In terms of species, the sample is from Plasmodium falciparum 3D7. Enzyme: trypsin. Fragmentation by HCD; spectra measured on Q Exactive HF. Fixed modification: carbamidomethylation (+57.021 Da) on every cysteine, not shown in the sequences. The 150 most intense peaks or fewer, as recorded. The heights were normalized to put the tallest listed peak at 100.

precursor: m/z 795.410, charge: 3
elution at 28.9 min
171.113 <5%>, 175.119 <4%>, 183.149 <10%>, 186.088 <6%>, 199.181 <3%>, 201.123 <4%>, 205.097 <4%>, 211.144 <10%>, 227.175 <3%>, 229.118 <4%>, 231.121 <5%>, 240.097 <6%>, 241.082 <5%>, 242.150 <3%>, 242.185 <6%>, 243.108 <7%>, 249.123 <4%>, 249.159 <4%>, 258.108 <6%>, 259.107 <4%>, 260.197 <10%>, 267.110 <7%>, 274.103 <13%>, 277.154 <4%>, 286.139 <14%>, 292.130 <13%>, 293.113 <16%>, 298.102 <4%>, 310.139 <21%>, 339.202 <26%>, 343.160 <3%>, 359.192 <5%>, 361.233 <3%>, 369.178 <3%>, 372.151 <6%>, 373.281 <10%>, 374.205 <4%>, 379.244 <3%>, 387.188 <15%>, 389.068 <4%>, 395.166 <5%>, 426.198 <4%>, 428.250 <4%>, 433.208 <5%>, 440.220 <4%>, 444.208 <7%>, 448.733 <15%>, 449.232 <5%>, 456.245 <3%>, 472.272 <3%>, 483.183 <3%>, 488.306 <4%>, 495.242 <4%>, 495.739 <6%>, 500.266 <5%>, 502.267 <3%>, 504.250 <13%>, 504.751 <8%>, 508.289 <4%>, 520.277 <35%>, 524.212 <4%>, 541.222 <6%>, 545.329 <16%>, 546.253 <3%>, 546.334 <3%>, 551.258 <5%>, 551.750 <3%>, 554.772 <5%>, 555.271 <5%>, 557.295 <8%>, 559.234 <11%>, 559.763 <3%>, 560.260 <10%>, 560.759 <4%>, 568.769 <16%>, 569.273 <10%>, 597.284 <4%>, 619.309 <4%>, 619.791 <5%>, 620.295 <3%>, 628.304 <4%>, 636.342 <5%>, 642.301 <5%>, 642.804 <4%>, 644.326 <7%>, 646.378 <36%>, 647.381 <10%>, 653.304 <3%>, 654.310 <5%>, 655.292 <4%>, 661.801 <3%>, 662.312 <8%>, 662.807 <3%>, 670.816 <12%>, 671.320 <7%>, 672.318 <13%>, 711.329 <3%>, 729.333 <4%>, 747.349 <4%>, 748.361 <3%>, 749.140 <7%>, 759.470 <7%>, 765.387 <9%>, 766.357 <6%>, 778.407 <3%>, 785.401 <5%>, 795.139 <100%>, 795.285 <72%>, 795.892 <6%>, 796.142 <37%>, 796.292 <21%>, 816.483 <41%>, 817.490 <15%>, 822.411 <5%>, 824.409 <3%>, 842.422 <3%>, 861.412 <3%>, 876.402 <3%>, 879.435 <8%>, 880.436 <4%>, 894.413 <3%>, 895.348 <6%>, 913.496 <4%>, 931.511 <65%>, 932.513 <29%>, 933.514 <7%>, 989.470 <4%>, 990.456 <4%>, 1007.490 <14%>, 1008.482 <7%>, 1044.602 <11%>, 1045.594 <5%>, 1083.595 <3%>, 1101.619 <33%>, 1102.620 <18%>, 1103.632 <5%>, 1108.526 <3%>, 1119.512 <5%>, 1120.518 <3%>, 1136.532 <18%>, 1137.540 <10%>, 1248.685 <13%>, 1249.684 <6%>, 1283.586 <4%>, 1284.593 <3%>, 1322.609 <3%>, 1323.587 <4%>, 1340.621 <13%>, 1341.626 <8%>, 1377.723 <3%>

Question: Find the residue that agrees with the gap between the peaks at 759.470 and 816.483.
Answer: Here the gap is 57.013, a match for glycine (G) with its residue mass of 57.021.

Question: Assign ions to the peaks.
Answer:
m/z 260.197: y2
m/z 373.281: y3
m/z 488.306: y4
m/z 545.329: y5
m/z 646.378: y6
m/z 759.470: y7
m/z 816.483: y8
m/z 931.511: y9
m/z 1044.602: y10
m/z 1101.619: y11
m/z 1248.685: y12
m/z 1377.723: y13
m/z 242.185: b2
m/z 379.244: b3
m/z 508.289: b4
m/z 636.342: b5
m/z 765.387: b6
m/z 822.411: b7
m/z 879.435: b8
m/z 440.220: b8(2+)
m/z 1007.490: b9
m/z 504.250: b9(2+)
m/z 1136.532: b10
m/z 568.769: b10(2+)
m/z 1283.586: b11
m/z 642.301: b11(2+)
m/z 1340.621: b12
m/z 670.816: b12(2+)
m/z 913.496: y9-18
m/z 1083.595: y11-18
m/z 361.233: b3-18
m/z 861.412: b8-18
m/z 989.470: b9-18
m/z 990.456: b9-17
m/z 495.242: b9-18(2+)
m/z 495.739: b9-17(2+)
m/z 1119.512: b10-17
m/z 559.763: b10-18(2+)
m/z 560.260: b10-17(2+)
m/z 1322.609: b12-18
m/z 1323.587: b12-17
m/z 661.801: b12-18(2+)
m/z 662.312: b12-17(2+)
m/z 171.113: int. GI
m/z 186.088: int. GQ
m/z 199.181: int. II-28
m/z 201.123: int. ID-28
m/z 205.097: int. FG
m/z 227.175: int. II
m/z 229.118: int. ID
m/z 240.097: int. EQ-18
m/z 243.108: int. GGQ
m/z 258.108: int. EQ
m/z 267.110: int. HE
m/z 274.103: int. TGD
m/z 286.139: int. GID
m/z 343.160: int. GIDG
m/z 372.151: int. QEGG
m/z 387.188: int. DGIT
m/z 395.166: int. HEQ
m/z 433.208: int. FGID
m/z 524.212: int. HEQE
m/z 504.751: b9(2+) iso1
m/z 546.334: y5 iso1
m/z 560.759: b10-17(2+) iso1
m/z 569.273: b10(2+) iso1
m/z 642.804: b11(2+) iso1
m/z 647.381: y6 iso1
m/z 662.807: b12-17(2+) iso1
m/z 671.320: b12(2+) iso1
m/z 817.490: y8 iso1
m/z 880.436: b8 iso1
m/z 932.513: y9 iso1
m/z 933.514: y9 iso2
m/z 1102.620: y11 iso1
m/z 1103.632: y11 iso2
m/z 1120.518: b10-17 iso1
m/z 1137.540: b10 iso1
m/z 1249.684: y12 iso1
m/z 1284.593: b11 iso1
m/z 1341.626: b12 iso1

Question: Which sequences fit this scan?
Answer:
1. IKHEQEGGQEFGIDGITGDIIK 99%

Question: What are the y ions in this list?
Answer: y2, y3, y4, y5, y6, y7, y8, y9, y10, y11, y12 and y13.